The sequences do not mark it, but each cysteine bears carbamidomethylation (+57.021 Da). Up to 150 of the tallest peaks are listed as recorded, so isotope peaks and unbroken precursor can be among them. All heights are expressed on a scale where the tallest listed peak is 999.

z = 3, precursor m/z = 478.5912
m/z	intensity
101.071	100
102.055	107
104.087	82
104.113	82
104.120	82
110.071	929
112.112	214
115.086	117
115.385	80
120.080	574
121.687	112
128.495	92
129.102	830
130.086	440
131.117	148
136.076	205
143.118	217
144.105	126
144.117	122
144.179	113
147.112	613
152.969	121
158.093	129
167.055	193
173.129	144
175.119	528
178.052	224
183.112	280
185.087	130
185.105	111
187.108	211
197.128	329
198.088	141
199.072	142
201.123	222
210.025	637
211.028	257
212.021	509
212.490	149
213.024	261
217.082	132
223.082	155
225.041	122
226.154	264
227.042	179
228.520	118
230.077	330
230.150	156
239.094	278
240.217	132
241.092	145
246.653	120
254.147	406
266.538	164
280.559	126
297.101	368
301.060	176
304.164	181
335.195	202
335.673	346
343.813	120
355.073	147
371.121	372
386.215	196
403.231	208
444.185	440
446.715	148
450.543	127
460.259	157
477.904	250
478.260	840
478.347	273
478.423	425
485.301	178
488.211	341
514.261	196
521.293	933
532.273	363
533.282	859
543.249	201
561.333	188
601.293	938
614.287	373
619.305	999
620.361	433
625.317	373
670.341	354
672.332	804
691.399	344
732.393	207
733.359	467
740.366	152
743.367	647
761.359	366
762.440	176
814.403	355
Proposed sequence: SREDLAAAVSVSTK - near certain
PTMs: none
Calculated mass: 1432.7522 Da
Cleavages seen: 8 of 13
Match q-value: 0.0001
Protein: Tight junction protein 2 (Tjp2, Q9Z0U1)
Position in protein: 684-697
Measured neutral mass: 1432.752 Da
Residues the ladder does not order: S1-D4, S10-V11, S12-T13
Assigned peaks: 102.055: Imm-E; 129.102: y1-H2O+; 130.086: y1-NH3+; 147.112: y1+; 230.150: y2-H2O+; 335.195: y3+; 488.211: b4+; 514.261: internal REDL; 521.293: y5+; 601.293: b5+; 620.361: y6+; 672.332: b6+; 691.399: y7+; 743.367: b7+; 762.440: y8+; 814.403: b8+

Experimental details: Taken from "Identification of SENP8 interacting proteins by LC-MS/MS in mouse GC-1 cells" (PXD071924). Biological source: Mus musculus. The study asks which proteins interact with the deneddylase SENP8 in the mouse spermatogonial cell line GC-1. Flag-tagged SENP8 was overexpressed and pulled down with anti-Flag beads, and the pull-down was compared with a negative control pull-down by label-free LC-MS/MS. Experimental condition: strain: GC-1 spermatogonial cell line; material: cell lysate; extract: anti-Flag immunoprecipitation, in-gel digest. Digestion enzyme: trypsin. The measurements were made on Orbitrap Fusion Lumos. The software merged each recognised isotope cluster into one peak at charge 1.